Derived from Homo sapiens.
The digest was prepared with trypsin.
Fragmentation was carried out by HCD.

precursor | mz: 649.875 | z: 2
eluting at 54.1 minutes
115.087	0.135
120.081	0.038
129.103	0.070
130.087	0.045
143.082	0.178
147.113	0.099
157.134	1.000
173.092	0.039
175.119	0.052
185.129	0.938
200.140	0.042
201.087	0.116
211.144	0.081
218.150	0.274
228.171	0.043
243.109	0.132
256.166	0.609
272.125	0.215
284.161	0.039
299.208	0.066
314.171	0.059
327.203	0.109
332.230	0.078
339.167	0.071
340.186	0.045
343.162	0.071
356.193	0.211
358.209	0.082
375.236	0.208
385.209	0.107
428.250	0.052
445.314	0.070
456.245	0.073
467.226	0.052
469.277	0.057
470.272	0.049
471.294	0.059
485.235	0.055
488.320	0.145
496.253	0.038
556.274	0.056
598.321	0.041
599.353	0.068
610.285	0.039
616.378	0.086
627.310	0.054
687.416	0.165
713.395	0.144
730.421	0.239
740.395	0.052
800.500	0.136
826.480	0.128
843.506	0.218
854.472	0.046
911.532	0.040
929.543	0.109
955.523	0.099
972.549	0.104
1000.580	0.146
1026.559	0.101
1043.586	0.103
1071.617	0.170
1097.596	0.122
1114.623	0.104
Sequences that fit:
1) ALAAELNQLR[Deamidated]AK [95%]
PTMs: citrullination on R10
Chemical formula: C56H99N17O18
Matched intensity: 80%
Bonds covered: 10 of 11
Protein: Glial fibrillary acidic protein (GFAP, P14136)
Species: Homo sapiens
Peak annotations: y_1 147.11, y_2 218.15, y_3 375.24, y_4 488.32, y_5 616.38, y_6 730.42, y_7 843.51, y_8 972.55, y_9 1043.59, y_10 1114.62, b_2 185.13, b_3 256.17, b_4 327.20, b_5 456.25, y_1-H2O 129.10, y_1-NH3 130.09, y_2-H2O 200.14, y_3-NH3 358.21, y_4-NH3 471.29, y_5-NH3 599.35, y_6-NH3 713.40, y_7-NH3 826.48, y_8-NH3 955.52, y_9-NH3 1026.56, y_10-NH3 1097.60, a_2 157.13, a_3 228.17, a_4 299.21, a_5 428.25, int. AA-CO 115.09, int. AA 143.08, int. AE-CO 173.09, int. AE 201.09, int. NQ 243.11, int. AAE 272.13, int. AEL 314.17, int. LNQ 356.19, int. LAAE 385.21, int. LNQL 469.28, int. QLR[Deamidated]A 470.27, int. ELNQ 485.24